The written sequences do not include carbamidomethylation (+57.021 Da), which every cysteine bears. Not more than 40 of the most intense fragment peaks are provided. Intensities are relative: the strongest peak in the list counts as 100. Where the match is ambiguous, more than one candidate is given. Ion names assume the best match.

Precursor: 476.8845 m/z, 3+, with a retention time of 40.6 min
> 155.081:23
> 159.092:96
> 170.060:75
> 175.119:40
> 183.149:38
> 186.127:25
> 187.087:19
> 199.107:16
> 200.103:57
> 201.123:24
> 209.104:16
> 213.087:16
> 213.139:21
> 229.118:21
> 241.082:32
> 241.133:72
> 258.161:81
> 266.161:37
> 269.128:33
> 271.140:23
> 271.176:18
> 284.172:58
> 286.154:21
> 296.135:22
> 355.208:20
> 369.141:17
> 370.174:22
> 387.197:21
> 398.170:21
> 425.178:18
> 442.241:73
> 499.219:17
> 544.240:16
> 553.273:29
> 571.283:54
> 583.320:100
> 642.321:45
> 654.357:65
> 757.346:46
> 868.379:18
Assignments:
- 284.172: y2 +HK
- 355.208: y3 +A
- 442.241: y4 +S
- 571.283: y5 +E
- 642.321: y6 +A
- 757.346: y7 +D
- 286.154: b2 +WV
- 544.240: b4 +EE
- 266.161: y2-H2O
- 553.273: y5-H2O
- 370.174: y7-H2O++
- 868.379: y8-NH3
- 499.219: y9-NH3++
- 258.161: a2
- 201.123: VE-CO internal
- 209.104: AH internal
- 229.118: VE internal
- 296.135: SAH internal
- 425.178: ESAH internal
- 159.092: W immonium
Potential peptides:
* WVEEQDAESAHK, almost certain
Modifications: none; Elemental formula: C61H89N17O23; Theoretical neutral mass: 1427.6317 Da; Mass error: -0.0 ppm; Explained intensity: 50%; Protein's organism: Ruegeria pomeroyi; Precursor neutral mass: 1427.632 Da

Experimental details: Species in the dataset: Alteromonas macleodii and Ruegeria pomeroyi DSS-3. Recorded for this sample: strain: DSS-3; material: cells; medium: glucose + acetate. Proteolytic enzyme: trypsin. The measurements were made on Orbitrap Fusion.